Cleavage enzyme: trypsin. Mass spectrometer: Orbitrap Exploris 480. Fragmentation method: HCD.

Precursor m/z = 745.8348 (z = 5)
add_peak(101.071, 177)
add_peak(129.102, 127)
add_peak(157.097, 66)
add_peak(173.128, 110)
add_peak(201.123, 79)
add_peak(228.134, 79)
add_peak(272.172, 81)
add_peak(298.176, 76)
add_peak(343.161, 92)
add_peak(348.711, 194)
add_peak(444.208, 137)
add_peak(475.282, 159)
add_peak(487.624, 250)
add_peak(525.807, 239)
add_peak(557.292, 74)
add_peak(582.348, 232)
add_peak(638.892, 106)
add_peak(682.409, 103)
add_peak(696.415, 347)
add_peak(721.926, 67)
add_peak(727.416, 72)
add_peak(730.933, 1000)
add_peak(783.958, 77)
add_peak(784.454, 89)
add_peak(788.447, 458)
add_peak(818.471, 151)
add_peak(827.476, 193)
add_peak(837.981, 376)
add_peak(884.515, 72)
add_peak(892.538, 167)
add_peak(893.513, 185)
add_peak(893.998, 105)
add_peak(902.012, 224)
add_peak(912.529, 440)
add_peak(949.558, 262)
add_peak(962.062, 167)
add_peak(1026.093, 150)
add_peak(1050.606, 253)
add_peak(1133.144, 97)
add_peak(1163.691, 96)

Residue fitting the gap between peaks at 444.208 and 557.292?
Taking the difference yields 113.084, in agreement with leucine or isoleucine (L/I), residue mass 113.084.

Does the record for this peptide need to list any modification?
No, none to report.

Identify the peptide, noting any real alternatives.
SLNEIKDKLLELGLSLGVQVDPSLLTGPVPQAKPR (prob. 0.99)

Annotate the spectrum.
y2 (272.172); y6 (696.415); y6²⁺ (348.711); y8 (892.538); y9 (949.558); y9²⁺ (475.282); y10 (1050.606); y10²⁺ (525.807); y11 (1163.691); y11²⁺ (582.348); y12²⁺ (638.892); y13²⁺ (682.409); y14²⁺ (730.933); y14³⁺ (487.624); y15²⁺ (788.447); y16²⁺ (837.981); y17²⁺ (902.012); b2 (201.123); b4 (444.208); b5 (557.292); b13²⁺ (727.416); b14²⁺ (783.958); b15²⁺ (827.476); b17²⁺ (912.529); b18²⁺ (962.062); b19²⁺ (1026.093); b21²⁺ (1133.144); y14-H2O²⁺ (721.926); b15-H2O²⁺ (818.471); a2 (173.128); GV-CO internal (129.102); GV internal (157.097); LN internal (228.134); PSL internal (298.176); QVD internal (343.161); immonium Q (101.071); b14²⁺ iso1 (784.454)

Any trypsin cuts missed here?
2 skipped, after K6 and K8.

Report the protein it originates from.
DNA-directed RNA polymerase subunit alpha (rpoA, B2UL53), residues 316 to 350.

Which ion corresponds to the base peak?
m/z 730.933, ion y14²⁺, the last 14 residues (PSLLTGPVPQAKPR), charge 2+.

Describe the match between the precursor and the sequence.
Calc. m/z 745.8300, error +6.4 ppm.